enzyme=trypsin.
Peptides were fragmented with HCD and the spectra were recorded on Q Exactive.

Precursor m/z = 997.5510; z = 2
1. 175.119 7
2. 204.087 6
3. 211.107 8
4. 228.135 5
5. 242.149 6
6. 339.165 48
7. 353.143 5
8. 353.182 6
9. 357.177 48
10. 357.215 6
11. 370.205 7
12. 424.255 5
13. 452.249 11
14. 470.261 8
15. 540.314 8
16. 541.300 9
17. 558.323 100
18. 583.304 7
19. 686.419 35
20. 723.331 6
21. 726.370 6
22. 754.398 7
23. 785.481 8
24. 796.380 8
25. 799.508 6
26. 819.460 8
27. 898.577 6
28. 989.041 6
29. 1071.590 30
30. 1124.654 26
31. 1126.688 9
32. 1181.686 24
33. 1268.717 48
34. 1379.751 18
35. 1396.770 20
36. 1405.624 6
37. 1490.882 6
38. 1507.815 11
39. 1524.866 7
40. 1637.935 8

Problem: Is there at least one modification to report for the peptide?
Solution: None to report.

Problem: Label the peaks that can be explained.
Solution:
  558.323 y6
  686.419 y7
  785.481 y8
  898.577 y9
  1124.654 y11
  1181.686 y12
  1268.717 y13
  1396.770 y14
  1524.866 y15
  1637.935 y16
  819.460 y16²⁺
  357.177 b3
  470.261 b4
  726.370 b6
  540.314 y6-H2O
  541.300 y6-NH3
  1379.751 y14-NH3
  1507.815 y15-NH3
  754.398 y15-NH3²⁺
  211.107 b2-H2O
  339.165 b3-H2O
  452.249 b4-H2O
  796.380 b7-NH3
  989.041 parent-NH3²⁺
  228.135 internal VQ
  242.149 internal QL
  370.205 internal QLQ

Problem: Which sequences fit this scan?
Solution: EVQLQQSGPELVKPGASVK (prob. 0.99)